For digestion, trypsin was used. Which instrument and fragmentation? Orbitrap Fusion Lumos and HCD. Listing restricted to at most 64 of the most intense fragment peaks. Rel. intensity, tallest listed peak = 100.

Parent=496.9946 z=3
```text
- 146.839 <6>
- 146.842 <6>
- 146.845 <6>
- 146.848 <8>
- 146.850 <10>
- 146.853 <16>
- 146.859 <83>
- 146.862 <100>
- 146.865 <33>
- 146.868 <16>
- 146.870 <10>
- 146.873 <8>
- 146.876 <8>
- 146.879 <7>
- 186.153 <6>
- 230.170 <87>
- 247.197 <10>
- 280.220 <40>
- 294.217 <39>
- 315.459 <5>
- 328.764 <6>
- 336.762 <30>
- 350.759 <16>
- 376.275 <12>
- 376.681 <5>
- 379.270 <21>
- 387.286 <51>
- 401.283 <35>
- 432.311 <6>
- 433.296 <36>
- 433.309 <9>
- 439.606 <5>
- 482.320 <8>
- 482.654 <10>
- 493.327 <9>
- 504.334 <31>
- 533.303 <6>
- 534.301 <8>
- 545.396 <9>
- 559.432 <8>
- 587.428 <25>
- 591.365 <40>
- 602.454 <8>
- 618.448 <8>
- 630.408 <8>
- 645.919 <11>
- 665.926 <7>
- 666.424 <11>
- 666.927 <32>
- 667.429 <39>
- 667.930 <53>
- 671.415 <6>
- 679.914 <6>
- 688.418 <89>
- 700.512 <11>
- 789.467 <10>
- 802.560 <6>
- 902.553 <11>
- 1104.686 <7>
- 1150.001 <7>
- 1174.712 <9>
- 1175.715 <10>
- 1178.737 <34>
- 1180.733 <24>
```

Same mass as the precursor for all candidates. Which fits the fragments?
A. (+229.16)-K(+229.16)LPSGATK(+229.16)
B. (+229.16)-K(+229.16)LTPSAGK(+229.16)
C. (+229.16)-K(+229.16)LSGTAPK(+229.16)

B, (+229.16)-K(+229.16)LTPSAGK(+229.16).

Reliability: 0.99
Interpreted peaks:
230.170 → cleaved tag
294.217 → b1^2+
350.759 → b2^2+
376.275 → y1
401.283 → b3^2+
433.296 → y2
493.327 → b5^2+
504.334 → y3
559.432 → a1
587.428 → b1
591.365 → y4
688.418 → y5
700.512 → b2
789.467 → y6
902.553 → y7